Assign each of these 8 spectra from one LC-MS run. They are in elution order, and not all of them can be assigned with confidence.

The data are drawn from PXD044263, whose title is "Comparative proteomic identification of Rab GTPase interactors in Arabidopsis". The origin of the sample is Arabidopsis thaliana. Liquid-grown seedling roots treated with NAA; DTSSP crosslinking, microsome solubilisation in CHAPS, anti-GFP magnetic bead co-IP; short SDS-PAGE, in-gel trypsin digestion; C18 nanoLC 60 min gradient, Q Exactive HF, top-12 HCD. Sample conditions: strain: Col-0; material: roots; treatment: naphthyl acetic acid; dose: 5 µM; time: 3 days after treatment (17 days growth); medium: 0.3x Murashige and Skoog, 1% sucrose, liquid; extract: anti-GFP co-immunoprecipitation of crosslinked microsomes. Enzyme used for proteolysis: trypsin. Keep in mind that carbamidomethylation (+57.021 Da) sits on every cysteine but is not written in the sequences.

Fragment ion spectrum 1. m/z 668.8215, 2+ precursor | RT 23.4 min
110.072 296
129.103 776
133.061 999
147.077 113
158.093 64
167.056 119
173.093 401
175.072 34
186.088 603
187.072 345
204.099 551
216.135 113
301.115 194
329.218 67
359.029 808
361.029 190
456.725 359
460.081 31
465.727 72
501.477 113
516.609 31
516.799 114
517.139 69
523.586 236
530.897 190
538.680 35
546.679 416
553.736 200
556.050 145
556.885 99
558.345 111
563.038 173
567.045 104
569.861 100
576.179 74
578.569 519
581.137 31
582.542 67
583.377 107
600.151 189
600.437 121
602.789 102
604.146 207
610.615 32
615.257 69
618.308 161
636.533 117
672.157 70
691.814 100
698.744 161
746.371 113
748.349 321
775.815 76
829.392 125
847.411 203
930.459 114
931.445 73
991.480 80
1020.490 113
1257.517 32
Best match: KSISSDQTTANAN
Confidence: high
Formula: C52H89N17O24
Identified fragments:
110.072 296 none
129.103 776 none
133.061 999 y1
147.077 113 none
158.093 64 none
167.056 119 none
173.093 401 none
175.072 34 none
186.088 603 y2-H2O
187.072 345 y2-NH3
204.099 551 y2
216.135 113 b2
301.115 194 y3-NH3
329.218 67 b3
359.029 808 none
361.029 190 none
456.725 359 none
460.081 31 none
465.727 72 b9-H2O 2+
501.477 113 none
516.609 31 none
516.799 114 none
517.139 69 none
523.586 236 none
530.897 190 none
538.680 35 none
546.679 416 none
553.736 200 none
556.050 145 none
556.885 99 none
558.345 111 none
563.038 173 none
567.045 104 none
569.861 100 none
576.179 74 none
578.569 519 none
581.137 31 none
582.542 67 none
583.377 107 none
600.151 189 none
600.437 121 none
602.789 102 b12 2+
604.146 207 none
610.615 32 none
615.257 69 none
618.308 161 b6
636.533 117 none
672.157 70 none
691.814 100 none
698.744 161 none
746.371 113 b7
748.349 321 none
775.815 76 none
829.392 125 b8-H2O
847.411 203 b8
930.459 114 b9-H2O
931.445 73 b9-NH3
991.480 80 none
1020.490 113 none
1257.517 32 none

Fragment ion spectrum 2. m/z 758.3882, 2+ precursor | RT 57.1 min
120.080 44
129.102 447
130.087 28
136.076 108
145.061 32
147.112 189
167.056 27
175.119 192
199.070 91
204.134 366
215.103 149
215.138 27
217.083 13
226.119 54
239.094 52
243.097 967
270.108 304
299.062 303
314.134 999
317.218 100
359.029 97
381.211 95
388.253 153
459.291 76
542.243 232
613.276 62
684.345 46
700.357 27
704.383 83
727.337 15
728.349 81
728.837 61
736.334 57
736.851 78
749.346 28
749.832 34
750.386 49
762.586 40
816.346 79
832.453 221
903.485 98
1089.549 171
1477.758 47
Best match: [Delta:H(2)C(2)]-TDALDAAGNTTAAIGK
Confidence: fairly high
Identified fragments:
120.080 44 none
129.102 447 y1-H2O
130.087 28 y1-NH3
136.076 108 none
145.061 32 none
147.112 189 y1
167.056 27 none
175.119 192 none
199.070 91 none
204.134 366 y2
215.103 149 a2
215.138 27 none
217.083 13 none
226.119 54 none
239.094 52 none
243.097 967 b2
270.108 304 none
299.062 303 none
314.134 999 b3
317.218 100 y3
359.029 97 none
381.211 95 none
388.253 153 y4
459.291 76 y5
542.243 232 b5
613.276 62 b6
684.345 46 none
700.357 27 none
704.383 83 none
727.337 15 none
728.349 81 none
728.837 61 none
736.334 57 none
736.851 78 none
749.346 28 none
749.832 34 none
750.386 49 none
762.586 40 none
816.346 79 none
832.453 221 y9
903.485 98 y10
1089.549 171 y12
1477.758 47 none

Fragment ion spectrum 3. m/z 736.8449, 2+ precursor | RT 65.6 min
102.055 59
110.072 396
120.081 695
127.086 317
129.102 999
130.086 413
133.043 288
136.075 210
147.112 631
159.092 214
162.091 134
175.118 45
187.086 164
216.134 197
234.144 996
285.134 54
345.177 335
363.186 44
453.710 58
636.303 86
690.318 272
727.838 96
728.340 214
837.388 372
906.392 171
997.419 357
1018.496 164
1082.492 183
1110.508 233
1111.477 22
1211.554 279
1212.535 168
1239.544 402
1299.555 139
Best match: [Acetyl]-FTRNEFCLESK
Confidence: medium
Identified fragments:
102.055 59 imm(E)
110.072 396 none
120.081 695 imm(F)
127.086 317 none
129.102 999 y1-H2O
130.086 413 y1-NH3
133.043 288 imm(C(cam))
136.075 210 none
147.112 631 y1
159.092 214 none
162.091 134 a1
175.118 45 none
187.086 164 none
216.134 197 y2-H2O
234.144 996 y2
285.134 54 none
345.177 335 y3-H2O
363.186 44 y3
453.710 58 none
636.303 86 y5
690.318 272 b5
727.838 96 prec-H2O 2+
728.340 214 none
837.388 372 b6
906.392 171 none
997.419 357 b7
1018.496 164 none
1082.492 183 none
1110.508 233 b8
1111.477 22 none
1211.554 279 a9
1212.535 168 none
1239.544 402 b9
1299.555 139 none

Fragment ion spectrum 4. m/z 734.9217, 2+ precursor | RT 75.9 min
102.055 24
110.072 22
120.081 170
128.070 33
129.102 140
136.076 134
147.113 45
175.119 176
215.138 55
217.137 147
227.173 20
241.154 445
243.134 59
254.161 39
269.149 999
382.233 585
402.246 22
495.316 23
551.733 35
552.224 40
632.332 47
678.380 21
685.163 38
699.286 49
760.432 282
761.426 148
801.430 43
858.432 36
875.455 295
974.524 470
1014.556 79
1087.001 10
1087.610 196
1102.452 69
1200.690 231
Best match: [Delta:H(2)C(2)]-IELLVDKTENLR
Confidence: medium
Identified fragments:
102.055 24 imm(E)
110.072 22 none
120.081 170 none
128.070 33 none
129.102 140 none
136.076 134 none
147.113 45 none
175.119 176 y1
215.138 55 int. EL-CO
217.137 147 none
227.173 20 int. LL
241.154 445 a2
243.134 59 int. EL
254.161 39 none
269.149 999 b2
382.233 585 b3
402.246 22 y3
495.316 23 b4
551.733 35 none
552.224 40 none
632.332 47 y5
678.380 21 none
685.163 38 none
699.286 49 none
760.432 282 y6
761.426 148 none
801.430 43 none
858.432 36 y7-NH3
875.455 295 y7
974.524 470 y8
1014.556 79 none
1087.001 10 none
1087.610 196 y9
1102.452 69 none
1200.690 231 y10

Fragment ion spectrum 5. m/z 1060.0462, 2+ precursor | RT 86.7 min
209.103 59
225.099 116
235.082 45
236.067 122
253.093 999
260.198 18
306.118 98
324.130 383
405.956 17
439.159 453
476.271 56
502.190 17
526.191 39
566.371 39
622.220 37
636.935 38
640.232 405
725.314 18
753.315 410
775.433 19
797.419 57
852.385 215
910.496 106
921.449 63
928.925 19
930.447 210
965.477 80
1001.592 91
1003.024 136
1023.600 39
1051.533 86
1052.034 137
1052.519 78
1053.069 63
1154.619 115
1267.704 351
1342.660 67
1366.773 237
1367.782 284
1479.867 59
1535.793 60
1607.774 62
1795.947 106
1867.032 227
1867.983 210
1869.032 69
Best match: DHADSNIVIMLIGNKTDLK, carrying a sodium ion in place of a proton (+21.982 Da) at an undetermined site
Confidence: fairly high
Identified fragments:
209.103 59 int. HA
225.099 116 a2
235.082 45 b2-H2O
236.067 122 none
253.093 999 b2
260.198 18 y2
306.118 98 b3-H2O
324.130 383 b3
405.956 17 none
439.159 453 b4
476.271 56 none
502.190 17 none
526.191 39 b5
566.371 39 none
622.220 37 b6-H2O
636.935 38 none
640.232 405 b6
725.314 18 none
753.315 410 b7
775.433 19 none
797.419 57 y7
852.385 215 b8
910.496 106 y8
921.449 63 b17-H2O 2+
928.925 19 none
930.447 210 b17 2+
965.477 80 b9
1001.592 91 none
1003.024 136 none
1023.600 39 y9
1051.533 86 prec-NH3 2+
1052.034 137 prec-NH3 2+ isotope
1052.519 78 none
1053.069 63 none
1154.619 115 y10
1267.704 351 y11
1342.660 67 none
1366.773 237 y12
1367.782 284 y12 isotope
1479.867 59 y13
1535.793 60 none
1607.774 62 none
1795.947 106 y16
1867.032 227 y17
1867.983 210 none
1869.032 69 none

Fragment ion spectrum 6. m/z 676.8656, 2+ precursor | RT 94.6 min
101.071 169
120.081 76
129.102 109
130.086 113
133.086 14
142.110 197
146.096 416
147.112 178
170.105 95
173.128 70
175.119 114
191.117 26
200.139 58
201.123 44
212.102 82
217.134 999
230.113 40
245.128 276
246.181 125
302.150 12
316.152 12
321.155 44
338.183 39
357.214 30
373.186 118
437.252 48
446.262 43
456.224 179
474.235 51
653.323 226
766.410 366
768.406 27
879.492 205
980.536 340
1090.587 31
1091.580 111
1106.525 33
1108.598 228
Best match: [Delta:H(2)C(2)]-AFQTILSEVYR
Confidence: medium
Identified fragments:
101.071 169 imm(Q)
120.081 76 imm(F)
129.102 109 none
130.086 113 none
133.086 14 none
142.110 197 none
146.096 416 none
147.112 178 none
170.105 95 none
173.128 70 int. LS-CO
175.119 114 y1
191.117 26 none
200.139 58 none
201.123 44 int. LS
212.102 82 int. QT-H2O
217.134 999 a2
230.113 40 int. QT
245.128 276 b2
246.181 125 none
302.150 12 none
316.152 12 int. SEV
321.155 44 y2-NH3
338.183 39 y2
357.214 30 none
373.186 118 b3
437.252 48 y3
446.262 43 none
456.224 179 b4-H2O
474.235 51 b4
653.323 226 y5
766.410 366 y6
768.406 27 none
879.492 205 y7
980.536 340 y8
1090.587 31 y9-H2O
1091.580 111 y9-NH3
1106.525 33 none
1108.598 228 y9

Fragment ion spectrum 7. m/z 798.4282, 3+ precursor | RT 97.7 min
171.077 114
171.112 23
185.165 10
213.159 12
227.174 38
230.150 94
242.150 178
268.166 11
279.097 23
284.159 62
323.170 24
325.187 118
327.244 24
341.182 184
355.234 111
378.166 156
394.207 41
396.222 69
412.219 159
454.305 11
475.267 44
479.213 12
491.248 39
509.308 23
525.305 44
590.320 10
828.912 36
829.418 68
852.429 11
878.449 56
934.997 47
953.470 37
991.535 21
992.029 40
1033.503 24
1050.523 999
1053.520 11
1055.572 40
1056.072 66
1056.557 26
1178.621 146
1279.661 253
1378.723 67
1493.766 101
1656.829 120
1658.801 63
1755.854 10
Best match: [Acetyl]-GALGALLVYDVTKPTTFENVSR
Confidence: fairly high
Formula: C108H173N27O34
Identified fragments:
171.077 114 b2
171.112 23 int. LG
185.165 10 int. LV-CO
213.159 12 int. LV
227.174 38 int. LL
230.150 94 int. TK
242.150 178 int. ALG
268.166 11 none
279.097 23 int. YD
284.159 62 b3
323.170 24 b4-H2O
325.187 118 none
327.244 24 none
341.182 184 b4
355.234 111 int. LGAL
378.166 156 int. VYD
394.207 41 b5-H2O
396.222 69 none
412.219 159 b5
454.305 11 none
475.267 44 y4
479.213 12 int. YDVT
491.248 39 int. LVYD
509.308 23 none
525.305 44 b6
590.320 10 none
828.912 36 y14 2+
829.418 68 y14 2+ isotope
852.429 11 y7
878.449 56 y15 2+
934.997 47 y16 2+
953.470 37 y8
991.535 21 y17 2+
992.029 40 y17 2+ isotope
1033.503 24 y9-NH3
1050.523 999 y9
1053.520 11 none
1055.572 40 y19 2+
1056.072 66 y19 2+ isotope
1056.557 26 none
1178.621 146 y10
1279.661 253 y11
1378.723 67 y12
1493.766 101 y13
1656.829 120 y14
1658.801 63 none
1755.854 10 none

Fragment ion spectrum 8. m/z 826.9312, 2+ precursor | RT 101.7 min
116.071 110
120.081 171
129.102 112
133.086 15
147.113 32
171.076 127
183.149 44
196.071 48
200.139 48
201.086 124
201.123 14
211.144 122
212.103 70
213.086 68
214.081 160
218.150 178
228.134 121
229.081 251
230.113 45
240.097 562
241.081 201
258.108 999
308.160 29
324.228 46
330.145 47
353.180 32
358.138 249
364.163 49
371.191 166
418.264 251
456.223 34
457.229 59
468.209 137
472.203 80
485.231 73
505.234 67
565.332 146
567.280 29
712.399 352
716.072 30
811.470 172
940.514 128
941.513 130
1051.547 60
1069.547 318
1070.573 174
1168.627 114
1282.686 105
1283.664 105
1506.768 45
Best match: [Acetyl]-TNLNVEEVFFSIAK
Confidence: medium
Identified fragments:
116.071 110 a1
120.081 171 imm(F)
129.102 112 y1-H2O
133.086 15 none
147.113 32 y1
171.076 127 none
183.149 44 none
196.071 48 none
200.139 48 y2-H2O
201.086 124 none
201.123 14 y2-NH3
211.144 122 none
212.103 70 none
213.086 68 none
214.081 160 none
218.150 178 y2
228.134 121 int. NL
229.081 251 none
230.113 45 a2
240.097 562 b2-H2O
241.081 201 b2-NH3
258.108 999 b2
308.160 29 none
324.228 46 none
330.145 47 none
353.180 32 b3-H2O
358.138 249 none
364.163 49 none
371.191 166 b3
418.264 251 y4
456.223 34 none
457.229 59 int. VEEV
468.209 137 b4-NH3
472.203 80 int. NVEE
485.231 73 b4
505.234 67 none
565.332 146 y5
567.280 29 b5-NH3
712.399 352 y6
716.072 30 none
811.470 172 y7
940.514 128 y8
941.513 130 y8 isotope
1051.547 60 y9-H2O
1069.547 318 y9
1070.573 174 none
1168.627 114 y10
1282.686 105 y11
1283.664 105 none
1506.768 45 b13